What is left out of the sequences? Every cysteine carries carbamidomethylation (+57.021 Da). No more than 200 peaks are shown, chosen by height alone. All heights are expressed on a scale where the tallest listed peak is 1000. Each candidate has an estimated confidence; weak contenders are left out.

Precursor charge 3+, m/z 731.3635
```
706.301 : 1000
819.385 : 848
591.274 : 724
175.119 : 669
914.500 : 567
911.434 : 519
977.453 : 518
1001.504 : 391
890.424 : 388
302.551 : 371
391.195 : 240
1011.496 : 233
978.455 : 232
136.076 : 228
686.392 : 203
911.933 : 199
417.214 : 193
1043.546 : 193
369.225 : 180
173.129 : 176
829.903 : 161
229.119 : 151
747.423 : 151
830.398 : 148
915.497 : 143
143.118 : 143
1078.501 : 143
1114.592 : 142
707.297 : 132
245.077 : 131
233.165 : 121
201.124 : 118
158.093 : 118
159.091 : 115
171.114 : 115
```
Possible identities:
#1 KAELMLLDEATSALDAESER: firm, 99%
Formula: C91H154N24O36S
Theoretical neutral mass: 2191.0678 Da
Share of listed intensity explained: 65%
Cleavages seen: 11 of 19
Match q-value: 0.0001
Measured neutral mass: 2191.069 Da
Interpreted peaks: [(158.09, "y1-17"), (175.12, "y1"), (201.12, "int(LD-28)"), (229.12, "int(LD)"), (245.08, "int(DE)"), (391.20, "y3"), (591.27, "y5"), (686.39, "b6"), (706.30, "y6"), (819.39, "y7"), (890.42, "y8"), (914.50, "b8"), (915.50, "b8 13C"), (977.45, "y9"), (978.46, "y9 13C"), (1043.55, "b9"), (1078.50, "y10"), (1114.59, "b10")]

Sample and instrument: Organism(s): Cajanus cajan. Sample conditions: material: leaf. The sample was digested using trypsin. The experiment used Q Exactive HF as its mass spectrometer.